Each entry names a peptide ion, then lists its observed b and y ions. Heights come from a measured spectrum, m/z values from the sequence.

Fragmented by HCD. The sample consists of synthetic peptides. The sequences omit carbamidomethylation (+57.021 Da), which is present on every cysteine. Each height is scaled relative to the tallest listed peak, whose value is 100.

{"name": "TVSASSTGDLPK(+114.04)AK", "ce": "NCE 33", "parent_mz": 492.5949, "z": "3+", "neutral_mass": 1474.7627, "peaks": {"147.113": [3, "y1"], "201.123": [21, "b2"], "218.150": [4, "y2"], "279.174": [16, "y4(2+)"], "288.155": [2, "b3"], "335.716": [1, "y5(2+)"], "359.193": [2, "b4"], "446.225": [2, "b5"], "460.288": [10, "y3"], "472.264": [1, "y8(2+)"], "515.780": [1, "y9(2+)"], "533.257": [1, "b6"], "557.341": [100, "y4"], "670.425": [14, "y5"], "785.452": [7, "y6"], "806.353": [4, "b9"], "842.473": [22, "y7"], "943.521": [10, "y8"], "1030.553": [5, "y9"], "1117.585": [5, "y10"]}}

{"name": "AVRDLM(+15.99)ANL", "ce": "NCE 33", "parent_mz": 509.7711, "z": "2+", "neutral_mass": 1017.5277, "peaks": {"132.102": [22, "y1"], "171.113": [7, "b2"], "246.145": [21, "y2"], "278.166": [9, "b5(2+)"], "317.182": [4, "y3"], "327.214": [10, "b3"], "351.684": [65, "b6(2+)"], "387.202": [15, "b7(2+)"], "442.241": [24, "b4"], "444.224": [3, "b8(2+)"], "555.325": [71, "b5"], "702.360": [100, "b6"], "773.397": [68, "b7"], "848.429": [4, "y7"], "887.440": [44, "b8"]}}

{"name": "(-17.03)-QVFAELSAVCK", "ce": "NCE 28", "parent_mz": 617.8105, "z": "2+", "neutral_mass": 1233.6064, "peaks": {"147.113": [12, "y1"], "211.108": [2, "b2"], "307.143": [46, "y2"], "339.186": [1, "y6(2+)"], "358.176": [90, "b3"], "406.212": [18, "y3"], "429.213": [59, "b4"], "439.226": [2, "y8(2+)"], "477.249": [27, "y4"], "512.760": [9, "y9(2+)"], "558.256": [35, "b5"], "564.281": [92, "y5"], "671.340": [9, "b6"], "677.365": [100, "y6"], "758.372": [3, "b7"], "806.408": [74, "y7"], "877.445": [37, "y8"], "928.477": [1, "b9"], "1024.513": [4, "y9"]}}

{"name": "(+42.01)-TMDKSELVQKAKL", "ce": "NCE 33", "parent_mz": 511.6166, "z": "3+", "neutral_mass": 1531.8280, "peaks": {"132.102": [62, "y1"], "260.197": [64, "y2"], "331.234": [44, "y3"], "343.732": [14, "y6(2+)"], "400.274": [15, "y7(2+)"], "459.329": [82, "y4"], "572.358": [42, "y10(2+)"], "587.388": [93, "y5"], "629.872": [56, "y11(2+)"], "637.326": [28, "b11(2+)"], "686.456": [59, "y6"], "695.392": [58, "y12(2+)"], "734.303": [100, "b6"], "799.540": [25, "y7"], "847.387": [49, "b7"], "1015.615": [29, "y9"]}}

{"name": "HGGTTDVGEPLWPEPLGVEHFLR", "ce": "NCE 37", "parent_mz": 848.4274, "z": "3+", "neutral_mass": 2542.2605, "peaks": {"175.119": [11, "y1"], "195.088": [8, "b2"], "252.109": [4, "b3"], "288.203": [3, "y2"], "353.157": [3, "b4"], "363.164": [3, "b8(2+)"], "427.686": [5, "b9(2+)"], "429.235": [5, "y7(2+)"], "435.271": [8, "y3"], "454.204": [3, "b5"], "476.212": [5, "b10(2+)"], "485.777": [6, "y8(2+)"], "534.303": [29, "y9(2+)"], "569.231": [28, "b6"], "572.330": [28, "y4"], "625.794": [5, "b12(2+)"], "668.300": [28, "b7"], "701.373": [16, "y5"], "725.321": [18, "b8"], "800.441": [6, "y6"], "854.364": [89, "b9"], "857.463": [39, "y7"], "951.417": [6, "b10"], "970.547": [13, "y8"], "1064.501": [45, "b11"], "1067.600": [85, "y9"], "1196.642": [10, "y10"], "1250.580": [9, "b12"], "1293.695": [100, "y11"], "1479.774": [7, "y12"]}}

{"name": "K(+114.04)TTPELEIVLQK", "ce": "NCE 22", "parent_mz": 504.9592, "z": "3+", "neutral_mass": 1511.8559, "peaks": {"147.113": [16, "y1"], "244.166": [3, "y4(2+)"], "271.650": [3, "b4(2+)"], "275.171": [7, "y2"], "300.708": [20, "y5(2+)"], "336.172": [7, "b5(2+)"], "365.229": [3, "y6(2+)"], "388.255": [35, "y3"], "392.714": [20, "b6(2+)"], "421.771": [21, "y7(2+)"], "445.241": [21, "b3"], "457.235": [28, "b7(2+)"], "487.324": [60, "y4"], "513.777": [15, "b8(2+)"], "534.819": [10, "y9(2+)"], "563.311": [12, "b9(2+)"], "585.342": [3, "y10(2+)"], "600.408": [90, "y5"], "671.336": [100, "b5"], "729.451": [71, "y6"], "784.420": [40, "b6"], "842.535": [18, "y7"], "913.463": [49, "b7"], "1026.547": [8, "b8"]}}

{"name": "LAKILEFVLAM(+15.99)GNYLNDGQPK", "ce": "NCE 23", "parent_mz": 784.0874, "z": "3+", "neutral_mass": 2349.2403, "peaks": {"147.113": [6, "y1"], "244.166": [100, "y2"], "426.307": [12, "b4"], "429.246": [12, "y4"], "457.789": [25, "b8(2+)"], "514.331": [25, "b9(2+)"], "539.392": [19, "b5"], "544.273": [19, "y5"], "549.850": [31, "b10(2+)"], "623.367": [19, "b11(2+)"], "626.785": [38, "y11(2+)"], "658.315": [69, "y6"], "662.304": [44, "y12(2+)"], "668.434": [19, "b6"], "708.900": [19, "b13(2+)"], "718.846": [50, "y13(2+)"], "768.380": [12, "y14(2+)"], "771.400": [94, "y7"], "790.431": [44, "b14(2+)"], "815.503": [31, "b7"], "841.914": [12, "y15(2+)"], "846.973": [12, "b15(2+)"], "906.435": [12, "y16(2+)"], "914.571": [94, "b8"], "934.463": [50, "y8"], "1019.519": [6, "y18(2+)"], "1027.655": [44, "b9"], "1048.506": [25, "y9"], "1054.048": [25, "b19(2+)"], "1098.692": [38, "b10"], "1105.527": [88, "y10"], "1245.728": [6, "b11"], "1252.563": [38, "y11"], "1323.600": [25, "y12"], "1436.684": [12, "y13"]}}

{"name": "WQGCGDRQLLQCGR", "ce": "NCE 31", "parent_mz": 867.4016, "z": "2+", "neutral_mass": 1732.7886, "peaks": {"175.119": [19, "y1"], "232.140": [9, "y2"], "315.145": [23, "b2"], "392.171": [12, "y3"], "515.782": [100, "y8(2+)"], "520.230": [16, "y4"], "601.807": [4, "y10(2+)"], "633.314": [13, "y5"], "704.246": [11, "b6"], "710.333": [16, "y12(2+)"], "746.398": [9, "y6"], "751.835": [5, "b12(2+)"], "774.362": [6, "y13(2+)"], "860.347": [10, "b7"], "874.456": [14, "y7"], "1030.557": [14, "y8"], "1101.489": [9, "b9"], "1214.573": [10, "b10"], "1342.632": [11, "b11"], "1559.684": [9, "b13"]}}

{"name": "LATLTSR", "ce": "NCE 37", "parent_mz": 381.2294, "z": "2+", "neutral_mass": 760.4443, "peaks": {"175.119": [81, "y1"], "185.128": [44, "b2"], "262.151": [22, "y2"], "286.176": [7, "b3"], "363.199": [88, "y3"], "476.283": [46, "y4"], "577.330": [100, "y5"], "648.367": [61, "y6"]}}

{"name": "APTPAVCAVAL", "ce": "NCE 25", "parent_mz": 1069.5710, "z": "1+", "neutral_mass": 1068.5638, "peaks": {"270.145": [3, "b3"], "367.198": [4, "b4"], "438.235": [7, "b5"], "533.275": [4, "y5"], "537.303": [32, "b6"], "632.344": [2, "y6"], "697.334": [22, "b7"], "768.371": [40, "b8"], "800.433": [38, "y8"], "867.439": [100, "b9"], "901.481": [7, "y9"], "938.476": [55, "b10"], "998.534": [2, "y10"]}}